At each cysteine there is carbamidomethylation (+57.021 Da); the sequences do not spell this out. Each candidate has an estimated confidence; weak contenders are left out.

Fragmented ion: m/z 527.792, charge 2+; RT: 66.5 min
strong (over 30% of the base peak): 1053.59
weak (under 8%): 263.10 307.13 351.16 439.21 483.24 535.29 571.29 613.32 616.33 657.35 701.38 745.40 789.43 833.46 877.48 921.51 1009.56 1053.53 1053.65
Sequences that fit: none found
Observed mass: 1053.569 Da

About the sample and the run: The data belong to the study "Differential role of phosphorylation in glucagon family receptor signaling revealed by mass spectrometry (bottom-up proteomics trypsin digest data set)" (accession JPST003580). Organism: Homo sapiens. Conditions of this sample: strain: FreeStyle 293-F; material: cells; treatment: vehicle (DMSO); time: 10 min. Proteolytic enzyme: trypsin.